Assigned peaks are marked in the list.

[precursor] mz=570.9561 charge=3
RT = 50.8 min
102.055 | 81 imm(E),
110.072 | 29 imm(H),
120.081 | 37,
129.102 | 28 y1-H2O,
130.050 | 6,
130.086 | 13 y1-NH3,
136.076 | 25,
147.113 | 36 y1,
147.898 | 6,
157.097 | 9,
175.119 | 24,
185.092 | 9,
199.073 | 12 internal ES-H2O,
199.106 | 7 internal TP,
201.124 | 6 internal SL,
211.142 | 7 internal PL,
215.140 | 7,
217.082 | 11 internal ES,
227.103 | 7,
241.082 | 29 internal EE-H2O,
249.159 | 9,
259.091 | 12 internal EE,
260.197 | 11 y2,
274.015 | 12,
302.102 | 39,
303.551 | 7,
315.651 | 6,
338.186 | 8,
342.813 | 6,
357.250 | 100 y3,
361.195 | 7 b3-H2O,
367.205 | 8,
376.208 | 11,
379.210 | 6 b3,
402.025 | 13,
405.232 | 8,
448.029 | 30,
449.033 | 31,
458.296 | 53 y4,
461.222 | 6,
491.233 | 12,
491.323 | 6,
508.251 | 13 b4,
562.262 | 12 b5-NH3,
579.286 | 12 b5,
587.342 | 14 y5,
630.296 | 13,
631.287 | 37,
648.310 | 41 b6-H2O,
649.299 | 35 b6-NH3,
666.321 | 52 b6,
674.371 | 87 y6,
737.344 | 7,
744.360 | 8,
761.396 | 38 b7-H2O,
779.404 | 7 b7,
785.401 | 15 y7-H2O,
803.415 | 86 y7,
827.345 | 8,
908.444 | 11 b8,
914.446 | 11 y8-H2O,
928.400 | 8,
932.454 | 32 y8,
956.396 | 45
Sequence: QIHEASLEESETPLK
Estimated probability: 99%
PTMs: none | Chemical formula: C73H119N19O28 | Precursor error: -0.4 ppm | Neutral mass: 1709.846 Da | Order not fixed by the main ion series: Q1-H3

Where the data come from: Source organism: Arabidopsis thaliana. Recorded for this sample: strain: Columbia-0; genotype: wild type. The enzyme used for digestion was trypsin. Spectra were acquired by HCD fragmentation; the instrument was Q Exactive HF.